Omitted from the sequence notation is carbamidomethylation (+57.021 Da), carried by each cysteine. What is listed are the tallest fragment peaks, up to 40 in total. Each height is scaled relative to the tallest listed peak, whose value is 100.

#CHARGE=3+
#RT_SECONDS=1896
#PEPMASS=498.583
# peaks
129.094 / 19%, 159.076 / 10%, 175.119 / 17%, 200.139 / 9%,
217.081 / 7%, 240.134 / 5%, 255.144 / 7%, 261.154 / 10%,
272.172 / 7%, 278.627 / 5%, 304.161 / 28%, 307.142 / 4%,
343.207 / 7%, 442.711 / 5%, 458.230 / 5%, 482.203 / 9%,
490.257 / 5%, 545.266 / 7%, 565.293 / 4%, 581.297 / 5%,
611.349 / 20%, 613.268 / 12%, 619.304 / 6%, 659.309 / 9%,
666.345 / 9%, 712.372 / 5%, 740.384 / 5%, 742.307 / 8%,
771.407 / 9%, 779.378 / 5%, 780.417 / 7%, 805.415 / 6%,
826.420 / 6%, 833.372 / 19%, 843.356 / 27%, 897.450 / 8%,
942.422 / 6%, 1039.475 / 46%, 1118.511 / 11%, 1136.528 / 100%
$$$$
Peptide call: SAAKPPVTEGHDER (confident, 99%)
Chemical formula: C62H100N20O23; Theoretical neutral mass: 1492.7270 Da; Explained intensity: 57%; Protein match: Uncharacterized protein (g.23924, A0A1B6GHY0); Position in protein: 40-53; Residues the ladder does not order: S1-A2, A3-K4, H11-D12
Explained peaks:
m/z 159.076: b2
m/z 175.119: y1
m/z 200.139: int AK
m/z 278.627: y4++
m/z 304.161: y2
m/z 307.142: y5++
m/z 613.268: y5
m/z 742.307: y6
m/z 843.356: y7
m/z 942.422: y8
m/z 1039.475: y9
m/z 1118.511: y10-H2O
m/z 1136.528: y10

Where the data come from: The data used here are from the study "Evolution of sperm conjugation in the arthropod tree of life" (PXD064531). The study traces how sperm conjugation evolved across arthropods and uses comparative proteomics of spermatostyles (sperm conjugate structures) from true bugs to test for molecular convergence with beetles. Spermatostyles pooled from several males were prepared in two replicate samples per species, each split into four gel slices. Sample details: organism: Cuerna striata; material: spermatostyles (pooled from several males); extract: SDS-PAGE gel slice, in-gel tryptic digest; fraction: gel slice 3. The digesting enzyme was trypsin. Note that the instrument was Orbitrap Fusion Lumos.